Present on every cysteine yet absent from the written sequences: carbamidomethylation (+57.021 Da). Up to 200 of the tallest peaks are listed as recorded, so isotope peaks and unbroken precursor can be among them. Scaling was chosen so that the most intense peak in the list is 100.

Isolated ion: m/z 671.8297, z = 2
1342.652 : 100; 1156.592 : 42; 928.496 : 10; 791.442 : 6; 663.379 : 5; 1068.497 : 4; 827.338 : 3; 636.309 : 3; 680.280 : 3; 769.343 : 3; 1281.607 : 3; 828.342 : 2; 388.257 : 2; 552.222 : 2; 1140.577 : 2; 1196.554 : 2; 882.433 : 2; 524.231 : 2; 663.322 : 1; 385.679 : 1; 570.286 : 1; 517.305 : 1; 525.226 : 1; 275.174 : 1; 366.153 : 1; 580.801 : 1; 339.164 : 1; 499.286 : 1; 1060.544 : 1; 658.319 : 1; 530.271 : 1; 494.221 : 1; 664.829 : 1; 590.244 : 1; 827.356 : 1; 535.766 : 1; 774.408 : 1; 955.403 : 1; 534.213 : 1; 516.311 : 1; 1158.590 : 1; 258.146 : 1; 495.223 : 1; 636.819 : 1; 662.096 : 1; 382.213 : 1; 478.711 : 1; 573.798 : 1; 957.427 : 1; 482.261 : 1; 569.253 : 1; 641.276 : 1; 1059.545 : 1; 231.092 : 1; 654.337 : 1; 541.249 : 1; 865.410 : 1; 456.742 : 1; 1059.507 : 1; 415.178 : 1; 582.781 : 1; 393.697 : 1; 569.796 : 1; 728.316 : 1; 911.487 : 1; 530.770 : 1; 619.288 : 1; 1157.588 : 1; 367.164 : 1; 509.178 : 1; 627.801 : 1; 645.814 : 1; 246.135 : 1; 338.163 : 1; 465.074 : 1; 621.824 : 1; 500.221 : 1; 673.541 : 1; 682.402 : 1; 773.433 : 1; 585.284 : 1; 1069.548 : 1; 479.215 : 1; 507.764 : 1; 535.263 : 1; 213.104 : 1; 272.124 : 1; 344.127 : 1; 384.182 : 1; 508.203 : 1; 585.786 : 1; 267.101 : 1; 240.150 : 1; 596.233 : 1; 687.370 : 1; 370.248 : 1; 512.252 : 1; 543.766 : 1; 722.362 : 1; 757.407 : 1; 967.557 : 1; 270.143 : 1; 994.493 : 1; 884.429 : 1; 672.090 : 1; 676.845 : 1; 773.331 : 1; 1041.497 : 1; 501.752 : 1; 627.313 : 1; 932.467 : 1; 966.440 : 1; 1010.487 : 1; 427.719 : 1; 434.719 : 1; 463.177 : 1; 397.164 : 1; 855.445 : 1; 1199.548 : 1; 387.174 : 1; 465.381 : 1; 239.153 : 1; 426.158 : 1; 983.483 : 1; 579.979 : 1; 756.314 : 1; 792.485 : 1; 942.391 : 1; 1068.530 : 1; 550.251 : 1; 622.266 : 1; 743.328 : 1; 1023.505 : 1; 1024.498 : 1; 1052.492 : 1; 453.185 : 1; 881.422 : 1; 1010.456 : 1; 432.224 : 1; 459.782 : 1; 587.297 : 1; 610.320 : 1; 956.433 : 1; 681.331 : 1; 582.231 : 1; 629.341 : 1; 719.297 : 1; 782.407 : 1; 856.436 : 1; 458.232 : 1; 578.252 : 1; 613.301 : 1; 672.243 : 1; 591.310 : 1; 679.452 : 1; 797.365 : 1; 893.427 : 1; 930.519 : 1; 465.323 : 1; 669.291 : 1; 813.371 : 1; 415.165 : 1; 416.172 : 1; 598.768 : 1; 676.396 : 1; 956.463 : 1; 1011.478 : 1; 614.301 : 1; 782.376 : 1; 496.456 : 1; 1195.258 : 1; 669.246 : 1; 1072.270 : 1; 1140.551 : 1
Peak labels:
ion	m/z
y2+	275.174
y3+	388.257
y4+	516.311
y5+	663.379
y6+	791.442
y7+	928.496
y8+	1059.545
y8++	530.271
y9+	1156.592
y10++	636.309
b4+	415.165
b5+	552.222
b6+	680.280
b7+	827.338
b8+	955.403
b9+	1068.497
b10+	1196.554
b10++	598.768
y2-NH3+	258.146
y4-NH3+	499.286
y6-NH3+	774.408
y7-NH3+	911.487
y9-NH3++	570.286
y10-H2O++	627.313
y10-NH3++	627.801
b5-H2O+	534.213
a5+	524.231
parent-NH3++	663.322
parent+	1342.652
int(DPM)	344.127
int(MHQ)	397.164
int(HQFQ)	541.249
int(PMHQFQ)	769.343
y8++ 13C	530.770
b7+ 13C	828.342
y9+ 13C	1157.588
y9+ 13C2	1158.590
Interpretation: ADPMHQFQIQK
Chance of being right: 99%
Molecular formula: C59H91N17O17S
Calculated monoisotopic mass: 1341.6500 Da
Matched intensity: 77%
Neutral mass: 1341.645 Da

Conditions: The sample under study is from Caulobacter vibrioides NA1000. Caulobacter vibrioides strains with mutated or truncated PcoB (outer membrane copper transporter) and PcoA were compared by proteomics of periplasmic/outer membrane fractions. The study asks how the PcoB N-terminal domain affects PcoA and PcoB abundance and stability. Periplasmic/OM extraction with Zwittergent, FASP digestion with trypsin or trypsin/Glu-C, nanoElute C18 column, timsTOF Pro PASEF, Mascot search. The proteins were cleaved with trypsin. Instrument | timsTOF Pro.